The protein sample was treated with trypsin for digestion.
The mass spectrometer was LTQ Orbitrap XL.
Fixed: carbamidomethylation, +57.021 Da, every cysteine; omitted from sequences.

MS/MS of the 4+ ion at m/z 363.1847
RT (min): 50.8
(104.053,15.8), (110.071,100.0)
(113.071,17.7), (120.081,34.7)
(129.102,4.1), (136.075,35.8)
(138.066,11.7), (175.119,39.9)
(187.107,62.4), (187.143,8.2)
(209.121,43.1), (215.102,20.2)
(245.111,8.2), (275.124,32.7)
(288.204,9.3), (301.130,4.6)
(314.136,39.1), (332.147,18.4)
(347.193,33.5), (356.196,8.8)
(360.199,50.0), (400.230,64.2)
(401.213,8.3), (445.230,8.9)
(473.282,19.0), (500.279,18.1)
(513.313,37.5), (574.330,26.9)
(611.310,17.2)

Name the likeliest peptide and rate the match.
HHGLMYHTIGQR
Conf.: almost certain

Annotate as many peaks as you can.
| m/z | ion |
|---|---|
| 104.053 | immonium M |
| 110.071 | immonium H |
| 136.075 | immonium Y |
| 138.066 | b2++ |
| 175.119 | y1 |
| 275.124 | b2 |
| 301.130 | int(YH) |
| 314.136 | b3-H2O |
| 332.147 | b3 |
| 347.193 | y6-H2O++ |
| 356.196 | y6++ |
| 360.199 | y3 |
| 445.230 | b4 |
| 473.282 | y4 |
| 574.330 | y5 |